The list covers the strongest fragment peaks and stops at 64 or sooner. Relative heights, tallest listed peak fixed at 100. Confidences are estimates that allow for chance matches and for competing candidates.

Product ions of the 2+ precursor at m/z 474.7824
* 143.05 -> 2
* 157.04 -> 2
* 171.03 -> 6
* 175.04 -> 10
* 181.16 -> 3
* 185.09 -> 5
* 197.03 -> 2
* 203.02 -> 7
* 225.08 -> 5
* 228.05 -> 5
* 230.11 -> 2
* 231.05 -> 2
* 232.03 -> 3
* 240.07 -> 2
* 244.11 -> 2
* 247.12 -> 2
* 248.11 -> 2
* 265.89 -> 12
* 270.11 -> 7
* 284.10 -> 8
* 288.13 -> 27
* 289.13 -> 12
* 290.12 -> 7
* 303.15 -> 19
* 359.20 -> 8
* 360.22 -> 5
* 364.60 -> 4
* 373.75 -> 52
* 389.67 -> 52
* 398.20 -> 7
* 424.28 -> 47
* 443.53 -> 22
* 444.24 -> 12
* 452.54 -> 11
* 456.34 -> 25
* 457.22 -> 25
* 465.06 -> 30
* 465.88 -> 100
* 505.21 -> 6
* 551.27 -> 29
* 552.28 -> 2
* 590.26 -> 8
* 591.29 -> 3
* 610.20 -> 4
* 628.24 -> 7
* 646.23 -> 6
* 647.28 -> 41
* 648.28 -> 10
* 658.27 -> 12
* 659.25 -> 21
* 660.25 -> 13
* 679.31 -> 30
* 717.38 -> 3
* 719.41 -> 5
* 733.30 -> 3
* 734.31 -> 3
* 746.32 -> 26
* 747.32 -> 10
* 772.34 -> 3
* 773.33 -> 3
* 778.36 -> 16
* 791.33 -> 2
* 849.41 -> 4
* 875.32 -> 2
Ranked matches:
1. VAVQGDVVR[+6.0201] - secure, 99%
Elemental formula: C34[13C]6H71N13O13; Theoretical neutral mass: 947.5496 Da; Backbone bonds with an ion: 5 of 8; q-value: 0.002; Protein: Bifunctional glutamate/proline--tRNA ligase (EPRS1, P07814); Residues: 757-765; Organism: Homo sapiens; Measured neutral mass: 947.550 Da; Stretches of unproven order: G5-V8
Ions assigned:
* 143.05 -> 2 (a2)
* 157.04 -> 2 (unassigned)
* 171.03 -> 6 (b2)
* 175.04 -> 10 (unassigned)
* 181.16 -> 3 (y1)
* 185.09 -> 5 (unassigned)
* 197.03 -> 2 (unassigned)
* 203.02 -> 7 (unassigned)
* 225.08 -> 5 (unassigned)
* 228.05 -> 5 (unassigned)
* 230.11 -> 2 (unassigned)
* 231.05 -> 2 (unassigned)
* 232.03 -> 3 (unassigned)
* 240.07 -> 2 (unassigned)
* 244.11 -> 2 (unassigned)
* 247.12 -> 2 (unassigned)
* 248.11 -> 2 (unassigned)
* 265.89 -> 12 (unassigned)
* 270.11 -> 7 (b3)
* 284.10 -> 8 (unassigned)
* 288.13 -> 27 (unassigned)
* 289.13 -> 12 (unassigned)
* 290.12 -> 7 (unassigned)
* 303.15 -> 19 (unassigned)
* 359.20 -> 8 (unassigned)
* 360.22 -> 5 (unassigned)
* 364.60 -> 4 (unassigned)
* 373.75 -> 52 (unassigned)
* 389.67 -> 52 (y7^2+)
* 398.20 -> 7 (b4)
* 424.28 -> 47 (unassigned)
* 443.53 -> 22 (unassigned)
* 444.24 -> 12 (unassigned)
* 452.54 -> 11 (unassigned)
* 456.34 -> 25 (unassigned)
* 457.22 -> 25 (unassigned)
* 465.06 -> 30 (unassigned)
* 465.88 -> 100 (precursor-H2O^2+)
* 505.21 -> 6 (unassigned)
* 551.27 -> 29 (y5)
* 552.28 -> 2 (unassigned)
* 590.26 -> 8 (unassigned)
* 591.29 -> 3 (unassigned)
* 610.20 -> 4 (unassigned)
* 628.24 -> 7 (unassigned)
* 646.23 -> 6 (unassigned)
* 647.28 -> 41 (unassigned)
* 648.28 -> 10 (unassigned)
* 658.27 -> 12 (unassigned)
* 659.25 -> 21 (unassigned)
* 660.25 -> 13 (unassigned)
* 679.31 -> 30 (y6)
* 717.38 -> 3 (unassigned)
* 719.41 -> 5 (unassigned)
* 733.30 -> 3 (unassigned)
* 734.31 -> 3 (unassigned)
* 746.32 -> 26 (unassigned)
* 747.32 -> 10 (unassigned)
* 772.34 -> 3 (unassigned)
* 773.33 -> 3 (unassigned)
* 778.36 -> 16 (y7)
* 791.33 -> 2 (unassigned)
* 849.41 -> 4 (y8)
* 875.32 -> 2 (unassigned)

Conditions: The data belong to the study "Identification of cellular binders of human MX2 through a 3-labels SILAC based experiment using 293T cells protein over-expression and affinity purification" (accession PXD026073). Sample origin: Homo sapiens. Digestion: trypsin. Mass spectrometer: LTQ Orbitrap Velos. Expect fragment mass errors of up to 0.5 m/z.